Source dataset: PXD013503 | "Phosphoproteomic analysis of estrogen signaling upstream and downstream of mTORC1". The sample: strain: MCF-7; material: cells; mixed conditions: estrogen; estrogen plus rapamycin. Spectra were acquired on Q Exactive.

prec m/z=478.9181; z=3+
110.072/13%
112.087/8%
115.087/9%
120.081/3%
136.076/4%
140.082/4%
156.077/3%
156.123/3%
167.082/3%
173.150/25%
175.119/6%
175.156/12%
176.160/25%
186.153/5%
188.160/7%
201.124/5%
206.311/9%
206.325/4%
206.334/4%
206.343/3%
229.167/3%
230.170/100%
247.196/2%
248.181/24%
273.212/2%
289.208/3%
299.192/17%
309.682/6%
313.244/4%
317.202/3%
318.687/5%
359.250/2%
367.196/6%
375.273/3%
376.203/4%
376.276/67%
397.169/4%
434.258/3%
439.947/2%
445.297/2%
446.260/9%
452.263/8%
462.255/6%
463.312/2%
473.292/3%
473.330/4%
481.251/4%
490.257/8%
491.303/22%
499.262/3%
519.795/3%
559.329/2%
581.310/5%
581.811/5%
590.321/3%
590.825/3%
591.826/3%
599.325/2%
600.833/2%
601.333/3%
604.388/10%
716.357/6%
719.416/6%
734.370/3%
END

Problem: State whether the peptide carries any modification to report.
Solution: Yes, list a TMT 6/10/11-plex tag on the N-terminus, phosphorylation on S1 and a TMT 6/10/11-plex tag on K7.

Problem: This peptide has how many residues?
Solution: The peptide has 7 residues.

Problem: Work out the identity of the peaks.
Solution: 376.276 y1 +K[+229.1629], 491.303 y2 +D, 604.388 y3 +L, 719.416 y4 +D, 519.795 y6²⁺ +YR, 397.169 b1 +[+229.1629]-S[+79.9663], 359.250 y1-NH3, 473.292 y2-H2O, 462.255 b2-H3PO4, 309.682 b3-H3PO4²⁺, 367.196 b4-H3PO4²⁺, 481.251 b6-H3PO4²⁺, 446.260 precursor-H3PO4³⁺, 112.087 immonium R-NH3, 136.076 immonium Y, 230.170 whole tag

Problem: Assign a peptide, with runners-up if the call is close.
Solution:
1) [+229.1629]-S[+79.9663]YRDLDK[+229.1629] [secure]

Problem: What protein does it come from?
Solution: Pre-mRNA-splicing factor 38A (PRPF38A, Q8NAV1), residues 216 to 222.

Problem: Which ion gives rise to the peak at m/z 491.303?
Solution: m/z: 491.303 | Ion: y2 | Description: the last 2 residues (DK), charge 1+